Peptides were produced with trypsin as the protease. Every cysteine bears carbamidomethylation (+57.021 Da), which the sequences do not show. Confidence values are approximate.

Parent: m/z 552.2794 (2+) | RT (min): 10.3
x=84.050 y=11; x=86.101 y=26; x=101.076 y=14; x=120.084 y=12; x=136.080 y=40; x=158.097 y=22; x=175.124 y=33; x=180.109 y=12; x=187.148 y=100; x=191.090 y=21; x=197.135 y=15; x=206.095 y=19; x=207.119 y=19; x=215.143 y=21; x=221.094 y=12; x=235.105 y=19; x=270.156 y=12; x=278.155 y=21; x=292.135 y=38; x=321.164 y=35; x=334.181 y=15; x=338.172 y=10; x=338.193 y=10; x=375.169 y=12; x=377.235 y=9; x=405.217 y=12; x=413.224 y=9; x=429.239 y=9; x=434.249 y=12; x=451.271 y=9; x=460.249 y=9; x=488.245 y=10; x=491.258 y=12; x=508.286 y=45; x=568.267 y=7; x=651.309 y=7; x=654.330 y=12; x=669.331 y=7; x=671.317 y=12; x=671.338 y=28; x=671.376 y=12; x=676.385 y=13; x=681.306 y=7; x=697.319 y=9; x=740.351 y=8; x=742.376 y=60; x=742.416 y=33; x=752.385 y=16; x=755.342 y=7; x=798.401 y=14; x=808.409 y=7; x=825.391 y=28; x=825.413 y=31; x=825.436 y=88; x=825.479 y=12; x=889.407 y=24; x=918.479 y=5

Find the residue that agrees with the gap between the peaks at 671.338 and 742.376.
Between the peaks lies a gap of 71.038, matching alanine (A), for which the residue mass is 71.037.

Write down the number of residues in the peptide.
A total of 9 residues.

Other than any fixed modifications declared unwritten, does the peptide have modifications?
Yes, the following: oxidation on M3.

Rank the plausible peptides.
TLM[Oxidation]AYGLYR
Probability correct: 99%

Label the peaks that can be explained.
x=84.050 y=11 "?"; x=86.101 y=26 "?"; x=101.076 y=14 "?"; x=120.084 y=12 "?"; x=136.080 y=40 "?"; x=158.097 y=22 "y1-NH3"; x=175.124 y=33 "y1"; x=180.109 y=12 "?"; x=187.148 y=100 "a2"; x=191.090 y=21 "?"; x=197.135 y=15 "b2-H2O"; x=206.095 y=19 "?"; x=207.119 y=19 "?"; x=215.143 y=21 "b2"; x=221.094 y=12 "int. YG"; x=235.105 y=19 "int. AY"; x=270.156 y=12 "?"; x=278.155 y=21 "?"; x=292.135 y=38 "?"; x=321.164 y=35 "y2-NH3"; x=334.181 y=15 "a3"; x=338.172 y=10 "y2"; x=338.193 y=10 "?"; x=375.169 y=12 "?"; x=377.235 y=9 "?"; x=405.217 y=12 "?"; x=413.224 y=9 "?"; x=429.239 y=9 "?"; x=434.249 y=12 "y3-NH3"; x=451.271 y=9 "y3"; x=460.249 y=9 "?"; x=488.245 y=10 "?"; x=491.258 y=12 "y4-NH3"; x=508.286 y=45 "y4"; x=568.267 y=7 "?"; x=651.309 y=7 "?"; x=654.330 y=12 "y5-NH3"; x=669.331 y=7 "?"; x=671.317 y=12 "?"; x=671.338 y=28 "y5"; x=671.376 y=12 "?"; x=676.385 y=13 "?"; x=681.306 y=7 "?"; x=697.319 y=9 "?"; x=740.351 y=8 "?"; x=742.376 y=60 "y6"; x=742.416 y=33 "?"; x=752.385 y=16 "?"; x=755.342 y=7 "?"; x=798.401 y=14 "?"; x=808.409 y=7 "?"; x=825.391 y=28 "?"; x=825.413 y=31 "y7-CH4SO"; x=825.436 y=88 "?"; x=825.479 y=12 "?"; x=889.407 y=24 "y7"; x=918.479 y=5 "?"